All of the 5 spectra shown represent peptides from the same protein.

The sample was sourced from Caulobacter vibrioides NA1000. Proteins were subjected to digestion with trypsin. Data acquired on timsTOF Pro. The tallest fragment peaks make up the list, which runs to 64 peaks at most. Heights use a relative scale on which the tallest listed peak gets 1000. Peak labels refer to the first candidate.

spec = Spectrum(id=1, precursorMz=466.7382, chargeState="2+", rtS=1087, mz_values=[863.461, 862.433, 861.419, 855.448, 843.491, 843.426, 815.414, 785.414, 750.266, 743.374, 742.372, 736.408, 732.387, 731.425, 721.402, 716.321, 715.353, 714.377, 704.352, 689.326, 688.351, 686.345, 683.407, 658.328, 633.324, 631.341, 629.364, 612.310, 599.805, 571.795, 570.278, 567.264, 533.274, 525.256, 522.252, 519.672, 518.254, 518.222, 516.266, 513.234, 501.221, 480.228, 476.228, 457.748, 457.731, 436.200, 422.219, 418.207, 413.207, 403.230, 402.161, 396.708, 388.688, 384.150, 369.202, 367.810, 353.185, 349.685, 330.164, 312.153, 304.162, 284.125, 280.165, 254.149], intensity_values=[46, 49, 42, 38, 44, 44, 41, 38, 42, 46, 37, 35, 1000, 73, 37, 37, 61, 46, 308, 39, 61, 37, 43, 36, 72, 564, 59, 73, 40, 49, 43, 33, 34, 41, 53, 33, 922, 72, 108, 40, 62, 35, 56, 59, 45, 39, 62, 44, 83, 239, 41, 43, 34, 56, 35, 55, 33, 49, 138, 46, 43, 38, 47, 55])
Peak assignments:
304.162 → y2
403.230 → y3
518.254 → y4
631.341 → y5
732.387 → y6
714.377 → y6-H2O
843.426 → y7-H2O
284.125 → b3-H2O
457.731 → precursor-H2O^2
312.153 → internal-TLD-H2O
330.164 → internal-TLD
Sequence: AETLDVER
Confidence: 0.99
Lower-ranked matches: nothing close

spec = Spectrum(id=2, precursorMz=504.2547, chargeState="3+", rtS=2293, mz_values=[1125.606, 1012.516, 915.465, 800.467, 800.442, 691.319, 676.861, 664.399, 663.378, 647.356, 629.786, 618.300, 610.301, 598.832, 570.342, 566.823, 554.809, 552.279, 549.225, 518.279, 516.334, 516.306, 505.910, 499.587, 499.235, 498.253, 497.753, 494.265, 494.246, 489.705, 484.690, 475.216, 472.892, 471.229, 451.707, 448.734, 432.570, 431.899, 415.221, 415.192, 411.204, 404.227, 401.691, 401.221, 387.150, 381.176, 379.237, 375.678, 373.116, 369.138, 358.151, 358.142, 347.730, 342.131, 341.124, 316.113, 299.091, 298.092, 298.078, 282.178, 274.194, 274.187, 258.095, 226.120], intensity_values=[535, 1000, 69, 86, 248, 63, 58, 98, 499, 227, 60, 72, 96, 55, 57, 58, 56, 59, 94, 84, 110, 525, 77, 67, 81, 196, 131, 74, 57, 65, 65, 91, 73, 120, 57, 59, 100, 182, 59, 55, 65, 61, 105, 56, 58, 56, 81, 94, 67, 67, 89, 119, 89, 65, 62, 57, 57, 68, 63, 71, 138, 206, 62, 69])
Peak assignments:
274.187 → y2
516.306 → y4
663.378 → y5
800.442 → y6
915.465 → y7
1012.516 → y8
1125.606 → y9
598.832 → y10^2
647.356 → y11^2
431.899 → y11^3
499.235 → b5
497.753 → y8-H2O^2
498.253 → precursor-H2O^3
226.120 → internal-GPA
610.301 → internal-PDHFL
Sequence: C(+57.02)GPALPDHFLEVR
Confidence: 0.99
Lower-ranked matches: nothing close

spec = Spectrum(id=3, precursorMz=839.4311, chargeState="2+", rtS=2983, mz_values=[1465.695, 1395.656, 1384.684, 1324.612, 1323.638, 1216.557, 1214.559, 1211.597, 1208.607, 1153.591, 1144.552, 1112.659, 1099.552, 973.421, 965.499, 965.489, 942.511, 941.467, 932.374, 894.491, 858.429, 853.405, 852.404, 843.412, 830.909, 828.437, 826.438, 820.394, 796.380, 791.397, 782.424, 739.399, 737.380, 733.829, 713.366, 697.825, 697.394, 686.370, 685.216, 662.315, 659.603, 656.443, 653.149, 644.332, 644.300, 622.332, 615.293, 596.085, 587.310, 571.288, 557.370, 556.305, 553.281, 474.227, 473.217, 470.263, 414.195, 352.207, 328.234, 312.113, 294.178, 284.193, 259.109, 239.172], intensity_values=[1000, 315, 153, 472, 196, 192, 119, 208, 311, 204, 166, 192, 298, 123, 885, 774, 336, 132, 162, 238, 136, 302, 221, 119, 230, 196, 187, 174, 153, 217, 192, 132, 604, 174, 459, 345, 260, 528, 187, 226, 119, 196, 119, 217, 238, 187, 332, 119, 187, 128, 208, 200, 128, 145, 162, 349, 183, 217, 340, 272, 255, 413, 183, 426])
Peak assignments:
294.178 → y2
737.380 → y7
852.404 → y8
965.489 → y9
1208.607 → y11
1323.638 → y12
662.315 → y12^2
697.825 → y13^2
1465.695 → y14
284.193 → b3
470.263 → b5
713.366 → b7
826.438 → b8
941.467 → b9
1099.552 → b11
1214.559 → b12
1384.684 → b14
830.909 → precursor-NH3^2
Sequence: VLAADGWLDTGDIGFK
Confidence: 0.99
Lower-ranked matches: nothing close

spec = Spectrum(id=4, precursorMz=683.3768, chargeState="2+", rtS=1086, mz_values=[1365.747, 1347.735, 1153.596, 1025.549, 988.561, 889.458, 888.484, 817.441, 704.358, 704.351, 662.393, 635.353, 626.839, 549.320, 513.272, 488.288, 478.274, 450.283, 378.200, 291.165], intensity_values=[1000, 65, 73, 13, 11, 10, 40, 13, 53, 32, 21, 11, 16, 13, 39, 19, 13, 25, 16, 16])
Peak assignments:
291.165 → y3
378.200 → y4
704.358 → y7
817.441 → y8
888.484 → y9
1025.549 → y10
513.272 → y10^2
1153.596 → y12
626.839 → y13^2
478.274 → b5
549.320 → b6
662.393 → b7
988.561 → b10
450.283 → a5
1365.747 → precursor
Sequence: LVGAHALPQTSSGK
Confidence: 0.99
Lower-ranked matches: nothing close

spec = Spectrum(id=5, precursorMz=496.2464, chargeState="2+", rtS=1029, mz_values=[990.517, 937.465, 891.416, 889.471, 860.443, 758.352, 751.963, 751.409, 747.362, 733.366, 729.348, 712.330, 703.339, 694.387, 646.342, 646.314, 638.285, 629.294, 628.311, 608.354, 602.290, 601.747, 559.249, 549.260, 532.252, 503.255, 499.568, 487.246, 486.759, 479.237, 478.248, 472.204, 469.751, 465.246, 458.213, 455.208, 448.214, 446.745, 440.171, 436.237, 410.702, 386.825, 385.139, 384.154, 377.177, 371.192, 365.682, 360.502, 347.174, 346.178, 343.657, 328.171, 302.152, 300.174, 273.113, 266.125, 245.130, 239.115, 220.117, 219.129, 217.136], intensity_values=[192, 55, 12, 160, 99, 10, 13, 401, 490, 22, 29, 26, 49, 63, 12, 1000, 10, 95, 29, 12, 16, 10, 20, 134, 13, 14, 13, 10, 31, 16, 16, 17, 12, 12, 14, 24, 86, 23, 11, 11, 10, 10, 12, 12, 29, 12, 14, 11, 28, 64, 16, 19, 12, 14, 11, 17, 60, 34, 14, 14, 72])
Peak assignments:
377.177 → y3
448.214 → y4
549.260 → y5
646.314 → y6
747.362 → y7
860.443 → y8
245.130 → b2
346.178 → b3
729.348 → y7-H2O
328.171 → b3-H2O
217.136 → a2
371.192 → internal-TPTA
472.204 → internal-PTASD
Sequence: MITPTASDR
Confidence: 0.99
Lower-ranked matches: nothing close

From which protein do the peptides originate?
Putative acyl-CoA synthetase CCNA_01223 (CCNA_01223, A0A0H3C605).

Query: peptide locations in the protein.
MITPTASDR (6-14), AETLDVER (356-363), CGPALPDHFLEVR (386-398), VLAADGWLDTGDIGFK (434-449), LVGAHALPQTSSGK (542-555).

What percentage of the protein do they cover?
Sequence coverage: 60/572 residues, 10%.